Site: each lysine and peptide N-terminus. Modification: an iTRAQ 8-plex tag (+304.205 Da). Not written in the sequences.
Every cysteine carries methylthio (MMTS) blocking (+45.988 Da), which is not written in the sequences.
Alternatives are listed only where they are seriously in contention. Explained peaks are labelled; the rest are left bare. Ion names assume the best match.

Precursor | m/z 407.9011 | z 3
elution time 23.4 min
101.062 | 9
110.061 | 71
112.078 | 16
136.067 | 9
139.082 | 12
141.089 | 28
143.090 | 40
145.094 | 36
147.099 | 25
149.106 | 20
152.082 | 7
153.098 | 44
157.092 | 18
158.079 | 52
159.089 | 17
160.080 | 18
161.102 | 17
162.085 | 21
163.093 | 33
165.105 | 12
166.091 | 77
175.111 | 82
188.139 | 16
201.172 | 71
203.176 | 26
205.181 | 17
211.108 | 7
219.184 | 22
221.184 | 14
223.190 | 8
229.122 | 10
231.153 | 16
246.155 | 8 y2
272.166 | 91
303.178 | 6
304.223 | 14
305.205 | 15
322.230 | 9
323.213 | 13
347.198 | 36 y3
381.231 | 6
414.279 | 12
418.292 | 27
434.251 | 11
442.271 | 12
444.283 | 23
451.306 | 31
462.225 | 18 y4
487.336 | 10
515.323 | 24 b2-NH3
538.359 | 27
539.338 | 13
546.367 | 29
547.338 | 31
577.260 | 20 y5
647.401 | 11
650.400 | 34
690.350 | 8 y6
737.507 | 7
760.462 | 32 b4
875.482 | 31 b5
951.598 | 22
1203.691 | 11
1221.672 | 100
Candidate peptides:
#1 RALDDTAR 90%
Chemical formula: C43[13C]7H88N17[15N]O17; Calculated mass: 1220.6780 Da; Mass error: +2.8 ppm; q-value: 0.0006; Source protein: Lamin-B1 (LMNB1, P20700)

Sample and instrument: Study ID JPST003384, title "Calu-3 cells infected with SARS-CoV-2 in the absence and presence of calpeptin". In terms of species, the sample is from Homo sapiens. enzyme=trypsin. Instrument used: TripleTOF 5600.